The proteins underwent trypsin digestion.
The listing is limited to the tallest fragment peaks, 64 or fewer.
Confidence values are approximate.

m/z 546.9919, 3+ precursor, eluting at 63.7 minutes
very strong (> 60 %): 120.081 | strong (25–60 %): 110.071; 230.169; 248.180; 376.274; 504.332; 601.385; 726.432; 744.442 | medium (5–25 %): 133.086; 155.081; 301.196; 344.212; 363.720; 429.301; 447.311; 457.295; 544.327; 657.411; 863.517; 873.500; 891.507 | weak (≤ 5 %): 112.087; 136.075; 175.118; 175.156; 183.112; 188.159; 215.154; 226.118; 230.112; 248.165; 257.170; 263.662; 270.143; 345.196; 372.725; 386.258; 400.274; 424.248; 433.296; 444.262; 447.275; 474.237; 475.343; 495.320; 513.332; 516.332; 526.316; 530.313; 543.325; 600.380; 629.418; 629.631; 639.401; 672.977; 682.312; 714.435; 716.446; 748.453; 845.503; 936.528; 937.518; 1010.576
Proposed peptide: (+229.16)-NISLSFFPGAK(+229.16) [0.99]
Modified residues: a TMT 6/10/11-plex tag on the N-terminus and a TMT 6/10/11-plex tag on K11 | Matched intensity: 77%
What each peak is: {"Imm-F": 120.081, "y4": 601.385, "y3": 504.332, "whole tag": 230.169, "y1": 376.274, "b5-H2O": 726.432, "b5": 744.442, "b3": 544.327, "y4++": 301.196, "b2": 457.295, "b4": 657.411, "y2": 447.311, "b1": 344.212, "b6-H2O": 873.500, "b6": 891.507, "int(PG)": 155.081, "a2": 429.301, "a6": 863.517, "b3-H2O": 526.316, "b4-H2O": 639.401, "a5": 716.446, "a4": 629.418, "int(PGA)": 226.118, "y5": 748.453, "a3": 516.332}